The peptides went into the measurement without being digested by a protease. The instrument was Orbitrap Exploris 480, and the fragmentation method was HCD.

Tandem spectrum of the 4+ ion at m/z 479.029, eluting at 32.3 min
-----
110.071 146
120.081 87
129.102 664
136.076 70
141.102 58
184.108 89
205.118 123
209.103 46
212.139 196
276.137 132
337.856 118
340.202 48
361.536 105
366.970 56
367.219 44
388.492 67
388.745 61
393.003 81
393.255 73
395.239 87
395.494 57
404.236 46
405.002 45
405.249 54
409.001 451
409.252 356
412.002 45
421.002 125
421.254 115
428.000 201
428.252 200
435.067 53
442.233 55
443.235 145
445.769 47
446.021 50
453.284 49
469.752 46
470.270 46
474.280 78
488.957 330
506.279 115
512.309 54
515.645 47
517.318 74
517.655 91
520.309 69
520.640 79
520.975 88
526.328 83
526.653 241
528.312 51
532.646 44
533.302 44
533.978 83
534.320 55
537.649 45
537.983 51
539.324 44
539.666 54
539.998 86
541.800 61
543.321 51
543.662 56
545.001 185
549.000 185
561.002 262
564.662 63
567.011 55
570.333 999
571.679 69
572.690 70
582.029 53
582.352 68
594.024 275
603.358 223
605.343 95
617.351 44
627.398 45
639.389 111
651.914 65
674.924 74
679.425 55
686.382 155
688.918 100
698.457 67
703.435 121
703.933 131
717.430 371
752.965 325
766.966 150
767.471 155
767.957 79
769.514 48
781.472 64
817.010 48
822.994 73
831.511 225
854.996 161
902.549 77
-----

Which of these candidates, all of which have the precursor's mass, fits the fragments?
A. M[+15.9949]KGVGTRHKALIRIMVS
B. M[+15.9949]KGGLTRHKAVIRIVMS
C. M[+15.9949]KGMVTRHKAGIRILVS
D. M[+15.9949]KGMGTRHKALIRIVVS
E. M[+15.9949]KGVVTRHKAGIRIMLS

Result: A, M[+15.9949]KGVGTRHKALIRIMVS. Compare the matched b and y ions: 15 for A, 6 for B, 6 for C, 5 for D and 3 for E.

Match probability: 99%
Fragment assignments: {"205.118": "y2 +VS", "605.343": "y5 +RIM", "831.511": "y7 +LI", "902.549": "y8 +A", "276.137": "b2 +M[+15.9949]K", "442.233": "b8 2+", "506.279": "b9 2+ +K", "337.856": "b9 3+", "541.800": "b10 2+ +A", "361.536": "b10 3+", "488.957": "b13 3+ +LIR", "526.653": "b14 3+ +I", "854.996": "b15 2+ +M", "570.333": "b15 3+", "603.358": "b16 3+ +V", "212.139": "b2-CH4SO", "110.071": "imm H"}